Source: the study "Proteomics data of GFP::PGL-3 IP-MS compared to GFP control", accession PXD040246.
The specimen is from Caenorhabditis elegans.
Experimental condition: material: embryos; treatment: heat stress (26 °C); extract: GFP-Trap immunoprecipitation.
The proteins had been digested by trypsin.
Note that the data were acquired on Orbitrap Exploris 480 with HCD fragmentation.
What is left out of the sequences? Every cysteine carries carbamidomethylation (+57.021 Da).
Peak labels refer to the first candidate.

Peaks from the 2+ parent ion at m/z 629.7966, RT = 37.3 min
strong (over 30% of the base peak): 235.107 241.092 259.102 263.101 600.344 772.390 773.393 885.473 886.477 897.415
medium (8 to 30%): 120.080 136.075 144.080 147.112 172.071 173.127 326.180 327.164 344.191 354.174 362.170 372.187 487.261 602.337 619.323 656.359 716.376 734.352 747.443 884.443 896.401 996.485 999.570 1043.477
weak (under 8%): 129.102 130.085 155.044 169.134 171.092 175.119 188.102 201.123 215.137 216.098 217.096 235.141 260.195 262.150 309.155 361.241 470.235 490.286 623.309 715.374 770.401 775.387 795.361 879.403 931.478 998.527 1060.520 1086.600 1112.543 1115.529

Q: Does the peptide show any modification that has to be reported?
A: None to report.

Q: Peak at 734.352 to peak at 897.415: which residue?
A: Gap of 163.063 observed, consistent with residue mass 163.063 for tyrosine (Y).

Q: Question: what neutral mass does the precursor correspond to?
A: 1257.579 Da = 2 × (m/z − 1.00728).

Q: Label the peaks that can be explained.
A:
- 147.112: y1 +K
- 260.195: y2 +L
- 361.241: y3 +T
- 490.286: y4 +E
- 619.323: y5 +E
- 734.352: y6 +D
- 897.415: y7 +Y
- 996.485: y8 +V
- 263.101: b2 +DF
- 362.170: b3 +V
- 129.102: y1-H2O
- 130.085: y1-NH3
- 879.403: y7-H2O
- 235.107: a2
- 120.080: F immonium
- 136.075: Y immonium

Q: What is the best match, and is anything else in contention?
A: DFVYDEETLK
ID confidence: 99%